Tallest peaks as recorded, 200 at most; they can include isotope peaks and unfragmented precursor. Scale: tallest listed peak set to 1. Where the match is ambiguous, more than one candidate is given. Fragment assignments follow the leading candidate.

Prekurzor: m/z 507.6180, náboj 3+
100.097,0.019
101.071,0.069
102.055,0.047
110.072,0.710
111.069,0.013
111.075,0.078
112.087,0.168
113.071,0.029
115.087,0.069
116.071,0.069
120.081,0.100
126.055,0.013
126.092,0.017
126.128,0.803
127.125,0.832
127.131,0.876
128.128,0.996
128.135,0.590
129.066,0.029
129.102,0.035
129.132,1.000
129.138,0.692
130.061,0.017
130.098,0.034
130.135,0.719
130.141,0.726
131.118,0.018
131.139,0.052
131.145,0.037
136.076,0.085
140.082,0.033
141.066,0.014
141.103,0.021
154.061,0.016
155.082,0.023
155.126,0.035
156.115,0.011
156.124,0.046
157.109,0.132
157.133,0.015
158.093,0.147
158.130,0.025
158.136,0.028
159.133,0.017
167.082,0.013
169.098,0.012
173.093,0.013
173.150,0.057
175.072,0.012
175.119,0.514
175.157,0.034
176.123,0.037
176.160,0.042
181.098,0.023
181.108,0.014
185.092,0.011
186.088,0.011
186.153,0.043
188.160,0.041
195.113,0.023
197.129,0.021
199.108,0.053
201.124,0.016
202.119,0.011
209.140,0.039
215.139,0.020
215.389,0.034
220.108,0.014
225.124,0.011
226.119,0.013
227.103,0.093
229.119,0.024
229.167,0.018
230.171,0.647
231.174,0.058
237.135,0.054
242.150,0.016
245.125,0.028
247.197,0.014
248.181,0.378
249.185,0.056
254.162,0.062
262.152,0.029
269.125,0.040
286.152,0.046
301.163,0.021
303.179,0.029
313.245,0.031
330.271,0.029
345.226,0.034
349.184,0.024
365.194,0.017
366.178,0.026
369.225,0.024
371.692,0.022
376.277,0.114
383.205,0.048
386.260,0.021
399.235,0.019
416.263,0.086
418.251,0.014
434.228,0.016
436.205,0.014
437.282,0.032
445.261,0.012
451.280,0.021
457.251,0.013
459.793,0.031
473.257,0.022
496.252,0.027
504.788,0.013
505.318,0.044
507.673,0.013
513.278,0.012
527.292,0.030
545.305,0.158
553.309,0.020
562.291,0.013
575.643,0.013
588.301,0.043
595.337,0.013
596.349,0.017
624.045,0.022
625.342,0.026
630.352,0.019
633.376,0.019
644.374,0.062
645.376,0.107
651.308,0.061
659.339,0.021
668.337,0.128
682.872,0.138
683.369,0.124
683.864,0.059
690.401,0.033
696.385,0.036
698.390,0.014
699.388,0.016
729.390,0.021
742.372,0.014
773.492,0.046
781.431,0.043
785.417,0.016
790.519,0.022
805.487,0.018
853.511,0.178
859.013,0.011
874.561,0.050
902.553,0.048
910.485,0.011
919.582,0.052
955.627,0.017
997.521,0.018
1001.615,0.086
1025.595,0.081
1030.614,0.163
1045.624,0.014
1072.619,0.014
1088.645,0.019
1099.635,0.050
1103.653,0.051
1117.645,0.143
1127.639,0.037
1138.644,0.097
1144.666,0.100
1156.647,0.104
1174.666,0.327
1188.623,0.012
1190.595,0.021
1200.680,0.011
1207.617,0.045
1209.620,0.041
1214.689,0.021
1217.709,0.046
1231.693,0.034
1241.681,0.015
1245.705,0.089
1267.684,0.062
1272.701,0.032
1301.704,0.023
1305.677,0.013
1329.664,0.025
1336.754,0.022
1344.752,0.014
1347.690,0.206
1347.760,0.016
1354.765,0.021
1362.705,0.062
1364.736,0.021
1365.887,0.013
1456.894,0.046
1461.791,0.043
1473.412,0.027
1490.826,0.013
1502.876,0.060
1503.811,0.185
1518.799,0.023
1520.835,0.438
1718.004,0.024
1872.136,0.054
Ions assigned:
| m/z | ion |
|---|---|
| 102.055 | imm E |
| 112.087 | imm R-NH3 |
| 120.081 | imm F |
| 126.128 | tag reporter |
| 127.125 | tag reporter |
| 127.131 | tag reporter |
| 128.128 | tag reporter |
| 128.135 | tag reporter |
| 129.132 | tag reporter |
| 129.138 | tag reporter |
| 130.135 | tag reporter |
| 130.141 | tag reporter |
| 131.139 | tag reporter |
| 131.145 | tag reporter |
| 157.109 | y1-H2O |
| 158.093 | y1-NH3 |
| 175.119 | y1 |
| 176.123 | y1 iso1 |
| 230.171 | whole tag |
| 231.174 | whole tag iso1 |
| 237.135 | b2-NH3 |
| 245.125 | y2-NH3 |
| 254.162 | b2 |
| 262.152 | y2 |
| 349.184 | y3 |
| 365.194 | b3-H2O |
| 366.178 | b3-NH3 |
| 383.205 | b3 |
| 418.251 | y5-H2O^2 |
| 496.252 | y4 |
| 504.788 | b7-NH3^2 |
| 513.278 | y7^2 |
| 553.309 | b5 |
| 625.342 | y9-H2O^2 |
| 630.352 | b9^2 |
| 651.308 | b6-NH3 |
| 668.337 | b6 |
| 682.872 | y10^2 |
| 683.369 | y10^2 iso1 |
| 853.511 | y5 |
| 1025.595 | b7 |
| 1138.644 | y8 |
| 1241.681 | b9-H2O |
| 1267.684 | y9 |
| 1364.736 | y10 |
| 1520.835 | parent |
Putative IDs:
- RPEIGDK(+229.16)FSSR (99%)
Calculated monoisotopic mass: 1519.8310 Da; Mass error: +0.8 ppm; Share of listed intensity explained: 61%; Organism: Homo sapiens; Precursor neutral mass: 1519.832 Da; Order not shown by the fragments: none

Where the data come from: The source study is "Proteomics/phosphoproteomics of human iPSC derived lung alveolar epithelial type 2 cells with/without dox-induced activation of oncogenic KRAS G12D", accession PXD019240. This sample is of Homo sapiens origin. Sample details: strain: iPSC line with NKX2-1 GFP and SFTPC tdTomato reporters; material: iPSC-derived alveolar epithelial type 2 cells; genotype: doxycycline-inducible KRAS G12D in AAVS1; extract: whole proteome; tmt mix: doxycycline vs vehicle. Enzymatic digestion was performed using trypsin. Acquisition instrument: Q Exactive HF-X. Fragment peaks have been charge-reduced to 1+ wherever their charge could be determined.